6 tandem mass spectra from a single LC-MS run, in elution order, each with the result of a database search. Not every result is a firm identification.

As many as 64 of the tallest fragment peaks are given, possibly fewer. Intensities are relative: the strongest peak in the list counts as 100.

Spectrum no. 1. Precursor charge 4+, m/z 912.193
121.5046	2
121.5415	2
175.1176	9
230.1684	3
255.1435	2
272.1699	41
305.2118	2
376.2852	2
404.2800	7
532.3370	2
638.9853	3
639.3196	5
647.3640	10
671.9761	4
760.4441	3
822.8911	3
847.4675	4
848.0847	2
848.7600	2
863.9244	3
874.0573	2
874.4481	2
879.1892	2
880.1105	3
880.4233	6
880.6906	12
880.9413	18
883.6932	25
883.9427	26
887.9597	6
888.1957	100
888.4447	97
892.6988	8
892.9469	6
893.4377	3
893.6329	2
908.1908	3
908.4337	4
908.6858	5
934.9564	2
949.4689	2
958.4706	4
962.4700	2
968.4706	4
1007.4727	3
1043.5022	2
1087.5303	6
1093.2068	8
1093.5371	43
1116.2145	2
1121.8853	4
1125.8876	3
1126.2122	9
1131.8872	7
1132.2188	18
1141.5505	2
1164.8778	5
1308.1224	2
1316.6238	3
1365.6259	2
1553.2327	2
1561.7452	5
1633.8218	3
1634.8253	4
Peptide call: (tmtpro)-VQDLSAGGQGSLTDSGPERRPEGPGAQAPSS(ph)PR (confidence 0.80); or something else (confidence 0.20)
Fragment ions:
121.5046	2	unknown
121.5415	2	unknown
175.1176	9	y1
230.1684	3	unknown
255.1435	2	y2-NH3
272.1699	41	y2
305.2118	2	whole tag
376.2852	2	a1
404.2800	7	b1
532.3370	2	b2
638.9853	3	unknown
639.3196	5	unknown
647.3640	10	b3
671.9761	4	unknown
760.4441	3	b4
822.8911	3	unknown
847.4675	4	unknown
848.0847	2	b22^3
848.7600	2	unknown
863.9244	3	unknown
874.0573	2	unknown
874.4481	2	unknown
879.1892	2	unknown
880.1105	3	unknown
880.4233	6	unknown
880.6906	12	unknown
880.9413	18	unknown
883.6932	25	unknown
883.9427	26	unknown
887.9597	6	unknown
888.1957	100	unknown
888.4447	97	unknown
892.6988	8	unknown
892.9469	6	unknown
893.4377	3	unknown
893.6329	2	unknown
908.1908	3	unknown
908.4337	4	unknown
908.6858	5	unknown
934.9564	2	unknown
949.4689	2	y10-H3PO4
958.4706	4	unknown
962.4700	2	unknown
968.4706	4	unknown
1007.4727	3	unknown
1043.5022	2	unknown
1087.5303	6	unknown
1093.2068	8	unknown
1093.5371	43	unknown
1116.2145	2	unknown
1121.8853	4	unknown
1125.8876	3	unknown
1126.2122	9	unknown
1131.8872	7	unknown
1132.2188	18	unknown
1141.5505	2	unknown
1164.8778	5	unknown
1308.1224	2	unknown
1316.6238	3	unknown
1365.6259	2	unknown
1553.2327	2	unknown
1561.7452	5	unknown
1633.8218	3	b14
1634.8253	4	b14 iso1

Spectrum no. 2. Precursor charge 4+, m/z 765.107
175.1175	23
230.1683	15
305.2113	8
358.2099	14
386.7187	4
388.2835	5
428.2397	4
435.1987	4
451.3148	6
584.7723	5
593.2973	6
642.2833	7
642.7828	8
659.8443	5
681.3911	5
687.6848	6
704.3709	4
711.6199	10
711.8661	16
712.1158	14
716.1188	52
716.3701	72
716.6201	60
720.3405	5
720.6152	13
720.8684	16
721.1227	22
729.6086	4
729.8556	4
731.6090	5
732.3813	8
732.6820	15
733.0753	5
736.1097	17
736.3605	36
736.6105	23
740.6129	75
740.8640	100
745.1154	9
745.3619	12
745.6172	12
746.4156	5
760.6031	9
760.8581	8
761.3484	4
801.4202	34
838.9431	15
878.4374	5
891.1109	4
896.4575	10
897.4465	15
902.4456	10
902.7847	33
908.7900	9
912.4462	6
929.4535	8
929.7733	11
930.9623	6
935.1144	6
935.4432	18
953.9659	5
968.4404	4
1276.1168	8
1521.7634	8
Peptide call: (tmtpro)-ARNS(ph)GTQS(ph)DGEEK(tmtpro)QPGLVMER (confidence 0.80); or (tmtpro)-ARNS(ph)GT(ph)QSDGEEK(tmtpro)QPGLVMER (confidence 0.20)
These differ only in where the modification sits.
Fragment ions for the first candidate:
175.1175	23	y1
230.1683	15	unknown
305.2113	8	whole tag
358.2099	14	b4-H3PO4^2
386.7187	4	b5-H3PO4^2
388.2835	5	unknown
428.2397	4	unknown
435.1987	4	y3
451.3148	6	unknown
584.7723	5	b8-H3PO4^2
593.2973	6	unknown
642.2833	7	b9-H3PO4^2
642.7828	8	b9-H3PO4^2 iso1
659.8443	5	unknown
681.3911	5	y9^2
687.6848	6	unknown
704.3709	4	y6
711.6199	10	unknown
711.8661	16	unknown
712.1158	14	unknown
716.1188	52	unknown
716.3701	72	unknown
716.6201	60	unknown
720.3405	5	unknown
720.6152	13	unknown
720.8684	16	unknown
721.1227	22	unknown
729.6086	4	unknown
729.8556	4	unknown
731.6090	5	unknown
732.3813	8	unknown
732.6820	15	unknown
733.0753	5	unknown
736.1097	17	unknown
736.3605	36	unknown
736.6105	23	unknown
740.6129	75	p-H3PO4^4
740.8640	100	p-H3PO4^4 iso1
745.1154	9	unknown
745.3619	12	unknown
745.6172	12	unknown
746.4156	5	unknown
760.6031	9	p-H2O^4
760.8581	8	p-NH3^4
761.3484	4	unknown
801.4202	34	y7
838.9431	15	y12^2
878.4374	5	unknown
891.1109	4	unknown
896.4575	10	y13^2
897.4465	15	unknown
902.4456	10	unknown
902.7847	33	unknown
908.7900	9	unknown
912.4462	6	y8-NH3
929.4535	8	unknown
929.7733	11	unknown
930.9623	6	y14-H3PO4^2
935.1144	6	unknown
935.4432	18	unknown
953.9659	5	unknown
968.4404	4	unknown
1276.1168	8	unknown
1521.7634	8	unknown

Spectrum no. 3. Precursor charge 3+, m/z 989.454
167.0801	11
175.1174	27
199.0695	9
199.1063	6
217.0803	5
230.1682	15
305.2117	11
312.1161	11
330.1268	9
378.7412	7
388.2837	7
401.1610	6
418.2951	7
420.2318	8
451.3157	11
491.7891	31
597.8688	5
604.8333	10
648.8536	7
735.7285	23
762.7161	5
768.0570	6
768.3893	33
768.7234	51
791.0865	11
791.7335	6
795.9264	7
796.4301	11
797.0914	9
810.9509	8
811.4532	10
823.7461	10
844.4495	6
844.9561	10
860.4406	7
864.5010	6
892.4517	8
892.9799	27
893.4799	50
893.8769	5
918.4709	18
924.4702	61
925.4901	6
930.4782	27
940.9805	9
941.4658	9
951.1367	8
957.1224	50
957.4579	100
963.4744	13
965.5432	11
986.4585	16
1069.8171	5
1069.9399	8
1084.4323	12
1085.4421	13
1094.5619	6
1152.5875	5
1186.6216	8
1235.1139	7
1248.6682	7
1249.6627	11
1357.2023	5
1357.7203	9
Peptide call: (ac)-ASEAPS(ph)PPRS(ph)PPPPTSPEPELAQLRR (confidence 0.90)
Matched intensity: 26%
Stretches of unproven order: A1-E3, P5-S10, P13-S16, P17-E18, P19-E20, L21-R25
Fragment ions:
167.0801	11	unknown
175.1174	27	y1
199.0695	9	unknown
199.1063	6	unknown
217.0803	5	unknown
230.1682	15	unknown
305.2117	11	unknown
312.1161	11	b3-H2O
330.1268	9	b3
378.7412	7	y6^2
388.2837	7	unknown
401.1610	6	b4
418.2951	7	unknown
420.2318	8	unknown
451.3157	11	unknown
491.7891	31	y8^2
597.8688	5	unknown
604.8333	10	y10^2
648.8536	7	unknown
735.7285	23	unknown
762.7161	5	unknown
768.0570	6	unknown
768.3893	33	unknown
768.7234	51	unknown
791.0865	11	unknown
791.7335	6	unknown
795.9264	7	y14^2
796.4301	11	y14^2 iso1
797.0914	9	unknown
810.9509	8	unknown
811.4532	10	unknown
823.7461	10	unknown
844.4495	6	y15^2
844.9561	10	y15^2 iso1
860.4406	7	unknown
864.5010	6	unknown
892.4517	8	unknown
892.9799	27	y16^2
893.4799	50	y16^2 iso1
893.8769	5	unknown
918.4709	18	unknown
924.4702	61	unknown
925.4901	6	unknown
930.4782	27	unknown
940.9805	9	unknown
941.4658	9	unknown
951.1367	8	unknown
957.1224	50	unknown
957.4579	100	unknown
963.4744	13	unknown
965.5432	11	y8-NH3
986.4585	16	unknown
1069.8171	5	unknown
1069.9399	8	unknown
1084.4323	12	b10-H3PO4
1085.4421	13	b10-H3PO4 iso1
1094.5619	6	unknown
1152.5875	5	unknown
1186.6216	8	unknown
1235.1139	7	unknown
1248.6682	7	unknown
1249.6627	11	unknown
1357.2023	5	unknown
1357.7203	9	unknown

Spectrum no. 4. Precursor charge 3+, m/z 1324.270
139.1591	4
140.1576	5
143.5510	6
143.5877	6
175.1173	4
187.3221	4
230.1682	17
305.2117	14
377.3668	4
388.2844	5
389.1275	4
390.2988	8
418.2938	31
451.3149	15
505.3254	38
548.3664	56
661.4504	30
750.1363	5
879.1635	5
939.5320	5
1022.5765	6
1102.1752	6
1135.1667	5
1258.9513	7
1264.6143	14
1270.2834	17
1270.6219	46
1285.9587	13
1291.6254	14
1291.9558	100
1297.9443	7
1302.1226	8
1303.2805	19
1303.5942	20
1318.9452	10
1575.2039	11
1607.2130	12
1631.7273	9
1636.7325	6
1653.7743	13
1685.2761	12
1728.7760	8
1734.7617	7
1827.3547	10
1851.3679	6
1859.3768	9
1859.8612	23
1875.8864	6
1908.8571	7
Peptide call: (tmtpro)-LSPPS(ph)SSAASSYSFSDLNSTRGDADM(ox)YDLPK(tmtpro) (confidence 0.25); or (tmtpro)-LSPPSS(ph)SAASSYSFSDLNSTRGDADM(ox)YDLPK(tmtpro) (confidence 0.25); or (tmtpro)-LSPPSSS(ph)AASSYSFSDLNSTRGDADM(ox)YDLPK(tmtpro) (confidence 0.15); or (tmtpro)-LSPPSSSAASSYSFSDLNS(ph)TRGDADM(ox)YDLPK(tmtpro) (confidence 0.05); or something else (confidence 0.30)
These differ only in where the modification sits.
Fragment ions for the first candidate:
139.1591	4	unknown
140.1576	5	unknown
143.5510	6	unknown
143.5877	6	unknown
175.1173	4	unknown
187.3221	4	unknown
230.1682	17	unknown
305.2117	14	whole tag
377.3668	4	unknown
388.2844	5	unknown
389.1275	4	unknown
390.2988	8	a1
418.2938	31	b1
451.3149	15	y1
505.3254	38	b2
548.3664	56	y2
661.4504	30	y3
750.1363	5	unknown
879.1635	5	unknown
939.5320	5	y5
1022.5765	6	y6-CH4SO
1102.1752	6	unknown
1135.1667	5	unknown
1258.9513	7	unknown
1264.6143	14	unknown
1270.2834	17	unknown
1270.6219	46	unknown
1285.9587	13	unknown
1291.6254	14	p-H3PO4^3
1291.9558	100	unknown
1297.9443	7	unknown
1302.1226	8	unknown
1303.2805	19	unknown
1303.5942	20	unknown
1318.9452	10	unknown
1575.2039	11	unknown
1607.2130	12	unknown
1631.7273	9	unknown
1636.7325	6	unknown
1653.7743	13	unknown
1685.2761	12	unknown
1728.7760	8	unknown
1734.7617	7	unknown
1827.3547	10	unknown
1851.3679	6	unknown
1859.3768	9	unknown
1859.8612	23	unknown
1875.8864	6	unknown
1908.8571	7	unknown

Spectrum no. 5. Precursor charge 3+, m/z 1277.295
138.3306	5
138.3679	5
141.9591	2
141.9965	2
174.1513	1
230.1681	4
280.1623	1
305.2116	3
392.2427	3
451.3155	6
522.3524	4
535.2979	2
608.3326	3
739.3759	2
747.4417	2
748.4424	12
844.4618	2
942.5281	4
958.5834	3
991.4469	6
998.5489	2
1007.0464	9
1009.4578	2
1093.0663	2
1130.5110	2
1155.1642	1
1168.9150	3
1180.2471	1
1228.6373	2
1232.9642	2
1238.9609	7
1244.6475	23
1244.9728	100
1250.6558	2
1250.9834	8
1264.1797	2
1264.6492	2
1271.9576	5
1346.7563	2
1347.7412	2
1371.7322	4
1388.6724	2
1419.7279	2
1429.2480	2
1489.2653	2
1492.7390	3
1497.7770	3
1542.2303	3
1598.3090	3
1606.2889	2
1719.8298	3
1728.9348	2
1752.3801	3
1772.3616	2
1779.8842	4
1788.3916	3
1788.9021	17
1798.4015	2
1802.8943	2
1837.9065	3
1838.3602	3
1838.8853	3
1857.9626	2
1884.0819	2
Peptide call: (tmtpro)-SFS(ph)MHDLTTIQGDEPVGQRPYQPLPEAK(tmtpro) (confidence 0.70); or (tmtpro)-SFSMHDLT(ph)TIQGDEPVGQRPYQPLPEAK(tmtpro) (confidence 0.15); or (tmtpro)-S(ph)FSMHDLTTIQGDEPVGQRPYQPLPEAK(tmtpro) (confidence 0.05)
These differ only in where the modification sits.
Fragment ions for the first candidate:
138.3306	5	unknown
138.3679	5	unknown
141.9591	2	unknown
141.9965	2	unknown
174.1513	1	unknown
230.1681	4	unknown
280.1623	1	unknown
305.2116	3	whole tag
392.2427	3	b1
451.3155	6	y1
522.3524	4	y2
535.2979	2	unknown
608.3326	3	b3-H3PO4
739.3759	2	b4-H3PO4
747.4417	2	unknown
748.4424	12	y4
844.4618	2	y12^2
942.5281	4	y14^2
958.5834	3	y6
991.4469	6	b6-H3PO4
998.5489	2	y15-NH3^2
1007.0464	9	y15^2
1009.4578	2	unknown
1093.0663	2	y17^2
1130.5110	2	unknown
1155.1642	1	unknown
1168.9150	3	unknown
1180.2471	1	unknown
1228.6373	2	unknown
1232.9642	2	unknown
1238.9609	7	unknown
1244.6475	23	p-H3PO4^3
1244.9728	100	unknown
1250.6558	2	unknown
1250.9834	8	unknown
1264.1797	2	y20^2
1264.6492	2	unknown
1271.9576	5	unknown
1346.7563	2	y9
1347.7412	2	unknown
1371.7322	4	unknown
1388.6724	2	unknown
1419.7279	2	b10-H3PO4
1429.2480	2	unknown
1489.2653	2	unknown
1492.7390	3	b24-H3PO4^2
1497.7770	3	unknown
1542.2303	3	unknown
1598.3090	3	unknown
1606.2889	2	unknown
1719.8298	3	y27^2
1728.9348	2	unknown
1752.3801	3	unknown
1772.3616	2	unknown
1779.8842	4	unknown
1788.3916	3	unknown
1788.9021	17	unknown
1798.4015	2	unknown
1802.8943	2	unknown
1837.9065	3	unknown
1838.3602	3	unknown
1838.8853	3	unknown
1857.9626	2	unknown
1884.0819	2	y14

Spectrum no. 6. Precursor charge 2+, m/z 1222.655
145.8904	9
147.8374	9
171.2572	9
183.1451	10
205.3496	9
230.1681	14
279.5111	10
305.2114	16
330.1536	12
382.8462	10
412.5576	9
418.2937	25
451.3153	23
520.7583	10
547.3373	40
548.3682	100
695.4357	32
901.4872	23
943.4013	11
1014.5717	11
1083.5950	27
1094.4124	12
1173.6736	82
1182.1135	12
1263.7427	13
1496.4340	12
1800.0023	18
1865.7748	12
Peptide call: (tmtpro)-LEPQELS(ph)PLSATVFPK(tmtpro) (confidence 0.98)
Matched intensity: 71%
Stretches of unproven order: P3-E5, P8-V13
Fragment ions:
145.8904	9	unknown
147.8374	9	unknown
171.2572	9	unknown
183.1451	10	unknown
205.3496	9	unknown
230.1681	14	unknown
279.5111	10	unknown
305.2114	16	whole tag
330.1536	12	unknown
382.8462	10	unknown
412.5576	9	unknown
418.2937	25	b1
451.3153	23	y1
520.7583	10	unknown
547.3373	40	b2
548.3682	100	y2
695.4357	32	y3
901.4872	23	b5
943.4013	11	unknown
1014.5717	11	b6
1083.5950	27	b7-H3PO4
1094.4124	12	unknown
1173.6736	82	p-H3PO4^2
1182.1135	12	unknown
1263.7427	13	y9
1496.4340	12	unknown
1800.0023	18	y14-H3PO4
1865.7748	12	unknown

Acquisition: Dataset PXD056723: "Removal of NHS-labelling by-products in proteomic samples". The study covers Homo sapiens and Bos taurus. Tryptic digests labelled with TMTpro, quenched/treated with Tris, hydroxylamine or methylamine (or methanol, ammonium hydroxide for protein mix, 3 h); channels pooled and phosphopeptides enriched with magnetic Zr IMAC beads; LC-MS/MS on Orbitrap Ascend. The digesting enzyme was trypsin. The mass spectrometer used was Orbitrap Ascend, with HCD as the fragmentation method.